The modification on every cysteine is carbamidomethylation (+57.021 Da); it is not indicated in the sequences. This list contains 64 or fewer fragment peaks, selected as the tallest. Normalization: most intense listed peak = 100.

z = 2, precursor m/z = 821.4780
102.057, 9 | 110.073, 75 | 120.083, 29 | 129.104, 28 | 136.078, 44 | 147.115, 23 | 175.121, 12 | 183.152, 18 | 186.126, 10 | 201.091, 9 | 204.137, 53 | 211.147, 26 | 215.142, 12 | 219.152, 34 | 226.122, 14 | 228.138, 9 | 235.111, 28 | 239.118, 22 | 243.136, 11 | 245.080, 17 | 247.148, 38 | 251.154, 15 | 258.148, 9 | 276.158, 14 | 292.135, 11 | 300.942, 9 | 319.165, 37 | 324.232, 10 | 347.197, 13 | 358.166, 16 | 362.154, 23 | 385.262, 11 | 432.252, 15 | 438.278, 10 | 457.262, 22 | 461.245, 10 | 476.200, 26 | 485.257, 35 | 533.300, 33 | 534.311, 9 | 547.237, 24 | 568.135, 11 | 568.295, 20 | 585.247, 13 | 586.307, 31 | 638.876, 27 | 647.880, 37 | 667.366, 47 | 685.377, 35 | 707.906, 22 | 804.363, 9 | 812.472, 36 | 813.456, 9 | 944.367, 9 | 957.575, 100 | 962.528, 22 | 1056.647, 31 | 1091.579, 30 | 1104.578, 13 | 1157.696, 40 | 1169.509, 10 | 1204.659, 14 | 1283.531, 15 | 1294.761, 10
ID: YAIHTVPLTITIDGK (confidence 99%)
Mods: none | Explained intensity: 62% | Bonds covered: 10 of 14 | Precursor neutral mass: 1640.941 Da
Fragment annotation: 110.07 [immonium H] | 129.10 [y1-H2O] | 136.08 [immonium Y] | 147.12 [y1] | 183.15 [int. PL-CO] | 186.13 [y2-H2O] | 204.14 [y2] | 211.15 [int. PL] | 215.14 [int. LT] | 235.11 [b2] | 239.12 [int. HT] | 251.15 [int. IH] | 319.17 [y3] | 432.25 [y4] | 457.26 [a4] | 485.26 [b4] | 533.30 [y5] | 568.30 [b5-H2O] | 586.31 [b5] | 638.88 [y12-H2O^2] | 647.88 [y12^2] | 667.37 [b6-H2O] | 685.38 [b6] | 812.47 [prec-H2O^2] | 957.58 [y9] | 1056.65 [y10] | 1157.70 [y11] | 1294.76 [y12]

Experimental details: Proteins were proteolysed with trypsin. The fragmentation method was HCD, and the measurements were made on Q Exactive HF-X.